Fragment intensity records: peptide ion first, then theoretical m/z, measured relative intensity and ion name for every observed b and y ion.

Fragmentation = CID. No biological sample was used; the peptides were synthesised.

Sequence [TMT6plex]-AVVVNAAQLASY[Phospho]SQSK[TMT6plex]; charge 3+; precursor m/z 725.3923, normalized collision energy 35
301.21 37 b1
339.70 19 y4(2+)
376.28 962 y1
400.28 111 b2
461.22 19 y5(2+)
463.31 777 y2
499.34 111 b3
504.73 185 y6(2+)
540.25 370 y7(2+)
591.37 462 y3
596.79 240 y8(2+)
598.41 167 b4
660.82 278 y9(2+)
678.40 999 y4
696.34 240 y10(2+)
712.46 259 b5
731.86 19 y11(2+)
783.49 351 b6
788.88 74 y12(2+)
838.42 37 y13(2+)
854.53 222 b7
921.43 462 y5
937.48 55 y15(2+)
982.59 425 b8
1008.46 943 y6
1079.50 351 y7
1095.67 462 b9
1166.71 296 b10
1192.58 55 y8
1253.74 19 b11

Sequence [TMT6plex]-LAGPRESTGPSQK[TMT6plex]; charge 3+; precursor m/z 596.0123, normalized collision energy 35
252.67 20 y2(2+)
343.25 230 b1
344.71 170 y4(2+)
362.74 150 b5(2+)
373.22 70 y5(2+)
376.28 370 y1
414.29 220 b2
423.75 140 y6(2+)
427.26 110 b6(2+)
467.26 20 y7(2+)
470.77 40 b7(2+)
471.31 220 b3
504.33 220 y2
521.30 110 b8(2+)
531.79 40 y8(2+)
549.81 180 b9(2+)
568.37 50 b4
591.37 130 y3
609.84 10 y9(2+)
641.85 60 b11(2+)
658.36 110 y10(2+)
686.87 360 y11(2+)
688.42 440 y4
705.88 180 b12(2+)
722.39 999 y12(2+)
724.47 30 b5
745.44 270 y5
846.49 90 y6
853.51 20 b6
933.52 80 y7
940.54 40 b7
1041.59 20 b8
1062.56 40 y8
1098.61 30 b9
1282.70 10 b11

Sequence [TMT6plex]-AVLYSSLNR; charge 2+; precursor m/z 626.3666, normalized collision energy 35
175.12 10 y1
288.66 20 y5(2+)
289.16 30 y2
301.21 659 b1
400.28 709 b2
402.25 40 y3
489.28 110 y4
513.36 859 b3
576.31 330 y5
676.42 549 b4
739.37 749 y6
763.46 400 b5
850.49 430 b6
852.46 999 y7
951.53 889 y8
963.57 240 b7
1077.61 480 b8

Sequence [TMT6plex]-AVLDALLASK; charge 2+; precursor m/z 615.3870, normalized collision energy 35
234.14 160 y2
301.21 70 b1
305.18 130 y3
359.21 70 y7(2+)
400.28 70 b2
415.75 20 y8(2+)
418.27 140 y4
465.29 20 y9(2+)
513.36 90 b3
531.35 50 y5
602.39 460 y6
628.39 539 b4
699.42 460 b5
717.41 50 y7
812.51 999 b6
830.50 60 y8
925.59 470 b7
929.57 40 y9
996.63 480 b8
1083.66 150 b9

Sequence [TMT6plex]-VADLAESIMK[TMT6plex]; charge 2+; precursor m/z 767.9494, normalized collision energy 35
329.24 150 b1
376.28 230 y1
400.28 110 b2
418.74 20 y5(2+)
507.32 270 y2
515.30 999 b3
603.83 30 y9(2+)
620.40 120 y3
628.39 200 b4
699.42 200 b5
707.43 320 y4
828.47 260 b6
836.47 200 y5
907.51 280 y6
915.50 140 b7
1020.60 749 y7
1028.58 80 b8
1135.62 140 y8
1159.62 140 b9
1206.66 250 y9

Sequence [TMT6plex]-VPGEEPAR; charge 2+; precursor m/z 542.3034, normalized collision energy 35
175.12 50 y1
301.15 240 y5(2+)
329.24 460 b1
343.21 280 y3
378.19 10 y7(2+)
472.25 240 y4
483.31 20 b3
601.29 10 y5
612.36 210 b4
658.32 20 y6
741.40 350 b5
755.37 999 y7
909.49 70 b7

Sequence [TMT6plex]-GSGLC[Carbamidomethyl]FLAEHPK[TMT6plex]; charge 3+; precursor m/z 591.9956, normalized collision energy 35
237.17 10 y2(2+)
287.19 10 b1
305.70 80 y3(2+)
370.22 10 y4(2+)
376.28 90 y1
405.74 30 y5(2+)
462.28 20 y6(2+)
473.33 999 y2
544.33 40 b4
610.39 70 y3
651.33 380 b10(2+)
704.36 90 b5
739.43 50 y4
810.47 110 y5
851.43 160 b6
964.51 80 b7
1035.55 70 b8
1164.59 220 b9

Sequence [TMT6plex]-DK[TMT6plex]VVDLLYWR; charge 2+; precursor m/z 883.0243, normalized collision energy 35
345.20 30 b1
361.20 20 y2
508.31 190 b5(2+)
524.26 30 y3
564.86 120 b6(2+)
621.40 200 b7(2+)
637.35 30 y4
702.46 140 b2
710.93 759 y9(2+)
750.43 999 y5
795.97 50 b9(2+)
801.52 80 b3
865.46 90 y6
900.59 50 b4
964.53 40 y7
1015.62 819 b5
1063.59 40 y8
1128.70 60 b6
1241.79 70 b7
1404.85 60 b8
1420.85 40 y9
1590.93 40 b9

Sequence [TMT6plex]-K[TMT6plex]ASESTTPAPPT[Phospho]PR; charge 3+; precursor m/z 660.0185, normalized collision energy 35
227.10 20 y3(2+)
272.17 999 y2
275.62 10 y4(2+)
294.22 60 b1(2+)
324.15 40 y5(2+)
329.74 10 b2(2+)
359.67 30 y6(2+)
373.25 30 b3(2+)
408.19 20 y7(2+)
437.77 410 b4(2+)
453.19 20 y3
481.29 60 b5(2+)
509.24 40 y9(2+)
531.81 190 b6(2+)
550.24 60 y4
552.76 30 y10(2+)
582.34 769 b7(2+)
587.43 110 b1
617.28 70 y11(2+)
630.86 130 b8(2+)
647.29 190 y5
666.38 470 b9(2+)
696.31 20 y13(2+)
714.91 100 b10(2+)
718.33 100 y6
745.50 50 b3
763.43 20 b11(2+)
815.38 450 y7
853.94 70 b12(2+)
874.54 20 b4
902.47 30 b13(2+)
916.43 30 y8
961.57 30 b5
1017.48 100 y9
1062.62 20 b6
1104.51 20 y10
1163.67 270 b7
1331.76 250 b9

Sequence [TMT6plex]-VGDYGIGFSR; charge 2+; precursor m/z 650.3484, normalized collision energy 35
329.24 70 b1
386.26 30 b2
409.22 20 y3
466.24 30 y4
501.29 889 b3
579.32 20 y5
636.35 60 y6
664.35 20 b4
721.37 100 b5
799.41 999 y7
834.46 130 b6
891.48 110 b7
914.44 20 y8
971.46 150 y9
1038.55 50 b8
1125.58 60 b9

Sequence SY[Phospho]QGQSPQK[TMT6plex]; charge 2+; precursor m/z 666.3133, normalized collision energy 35
331.07 80 b2
376.28 220 y1
459.13 170 b3
501.28 350 y7(2+)
504.33 30 y2
516.15 80 b4
601.39 999 y3
622.80 50 y8(2+)
644.21 420 b5
688.42 619 y4
731.24 300 b6
816.48 70 y5
828.29 10 b7
873.50 230 y6
956.35 110 b8
1001.56 40 y7

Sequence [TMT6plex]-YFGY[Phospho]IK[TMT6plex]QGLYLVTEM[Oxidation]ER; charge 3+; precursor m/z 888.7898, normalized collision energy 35
393.23 40 b1
447.22 10 y7(2+)
451.20 30 y3
540.30 30 b2
580.24 10 y4
597.32 20 b3
655.85 70 b6(2+)
677.84 10 y11(2+)
681.29 50 y5
719.88 130 b7(2+)
748.39 70 b8(2+)
780.36 60 y6
804.93 200 b9(2+)
840.35 50 b4
856.47 999 y12(2+)
913.01 20 y13(2+)
943.01 160 b11(2+)
953.44 20 b5
992.54 170 b12(2+)
1034.52 50 y14(2+)
1043.06 10 b13(2+)
1056.50 50 y8
1063.03 30 y15(2+)
1107.59 40 b14(2+)
1136.57 100 y16(2+)
1169.59 30 y9
1181.10 10 b15(2+)
1226.61 50 y10
1245.63 80 b16(2+)
1354.67 10 y11

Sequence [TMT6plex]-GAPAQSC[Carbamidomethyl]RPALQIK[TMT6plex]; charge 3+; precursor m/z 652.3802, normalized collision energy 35
287.19 133 b1
358.23 266 b2
376.28 200 y1
449.80 44 y6(2+)
489.36 178 y2
526.32 111 b4
527.85 67 y7(2+)
529.27 511 b8(2+)
577.80 22 b9(2+)
607.87 44 y8(2+)
613.32 44 b10(2+)
617.42 266 y3
669.86 44 b11(2+)
715.41 44 y10(2+)
730.50 111 y4
733.89 178 b12(2+)
741.41 89 b6
750.93 577 y11(2+)
790.43 178 b13(2+)
799.46 999 y12(2+)
801.54 44 y5
834.97 133 y13(2+)
898.59 955 y6
901.44 377 b7
1057.54 22 b8

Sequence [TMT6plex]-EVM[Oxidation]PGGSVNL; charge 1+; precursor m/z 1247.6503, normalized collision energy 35
359.21 110 b1
458.28 390 b2
546.29 10 y6
605.32 909 b3
643.34 869 y7
702.37 20 b4
759.39 110 b5
790.38 150 y8
816.41 170 b6
889.44 80 y9
903.44 480 b7
1002.51 819 b8
1116.56 999 b9